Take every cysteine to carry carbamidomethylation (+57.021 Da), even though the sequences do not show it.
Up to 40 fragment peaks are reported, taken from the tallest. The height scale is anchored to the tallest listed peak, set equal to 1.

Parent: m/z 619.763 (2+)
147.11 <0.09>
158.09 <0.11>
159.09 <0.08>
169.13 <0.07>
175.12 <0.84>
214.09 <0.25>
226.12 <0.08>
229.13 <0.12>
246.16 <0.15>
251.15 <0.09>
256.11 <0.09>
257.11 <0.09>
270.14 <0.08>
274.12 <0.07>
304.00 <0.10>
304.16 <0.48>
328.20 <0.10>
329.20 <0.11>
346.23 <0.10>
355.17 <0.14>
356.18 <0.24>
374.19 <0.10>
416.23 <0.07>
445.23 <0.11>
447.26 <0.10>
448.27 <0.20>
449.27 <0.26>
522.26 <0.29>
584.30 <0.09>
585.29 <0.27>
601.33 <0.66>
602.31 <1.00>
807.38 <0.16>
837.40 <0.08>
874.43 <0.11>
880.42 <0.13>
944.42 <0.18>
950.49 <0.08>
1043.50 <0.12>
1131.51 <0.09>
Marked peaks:
158.09,y1-NH3
175.12,y1
229.13,y2-NH3
246.16,y2
880.42,y8-CH4SO
944.42,y8
Likeliest peptide: FM[+15.9949]TTAM[+15.9949]YDAR
Probability: 90%
Not ruled out: nothing close
Bond coverage: 3 of 9
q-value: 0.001
Residues whose order the peaks leave open: F1-M2, T3-D8

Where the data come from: Taxon: Bos taurus. Experimental condition: material: testes parenchyma. Digest: trypsin. Fragment spectra were generated by HCD and measured on Q Exactive.